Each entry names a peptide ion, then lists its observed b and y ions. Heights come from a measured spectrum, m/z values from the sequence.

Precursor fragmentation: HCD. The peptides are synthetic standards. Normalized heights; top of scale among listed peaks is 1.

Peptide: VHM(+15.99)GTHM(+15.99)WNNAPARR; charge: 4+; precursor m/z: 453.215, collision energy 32
175.119;0.24 [y1]
221.099;0.15 [b4++]
237.135;0.73 [b2]
250.159;0.13 [y4++]
285.677;0.03 [y5++]
340.153;0.12 [b6++]
342.699;0.11 [y6++]
377.854;0.02 [y9+++]
384.170;0.06 [b3]
399.720;0.44 [y7++]
402.257;0.02 [y3]
413.670;0.06 [b7++]
423.540;0.18 [y10+++]
457.223;0.07 [y11+++]
476.230;0.22 [y12+++]
492.760;1.00 [y8++]
499.310;0.28 [y4]
525.242;0.27 [y13+++]
542.239;0.03 [b5]
566.277;0.50 [y9++]
570.928;0.19 [y14+++]
620.753;0.03 [b10++]
634.807;0.09 [y10++]
679.298;0.03 [b6]
713.841;0.11 [y12++]
787.359;0.02 [y13++]
798.433;0.02 [y7]

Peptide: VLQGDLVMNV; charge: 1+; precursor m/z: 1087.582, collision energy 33
213.160;0.62 [b2]
341.218;0.53 [b3]
513.267;1.00 [b5]
626.351;0.53 [b6]

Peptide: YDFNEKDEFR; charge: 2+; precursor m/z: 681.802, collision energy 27
175.119;0.08 [y1]
279.098;0.25 [b2]
322.187;0.33 [y2]
347.680;0.01 [y5++]
412.201;0.01 [y6++]
426.166;0.05 [b3]
451.230;0.15 [y3]
469.222;0.12 [y7++]
540.209;0.03 [b4]
542.757;1.00 [y8++]
566.257;0.18 [y4]
600.270;0.34 [y9++]
669.251;0.06 [b5]
694.352;0.22 [y5]
797.346;0.01 [b6]
823.394;0.12 [y6]
912.373;0.04 [b7]
937.437;0.13 [y7]
1041.416;0.06 [b8]
1084.506;0.08 [y8]
1188.484;0.01 [b9]
1199.533;0.02 [y9]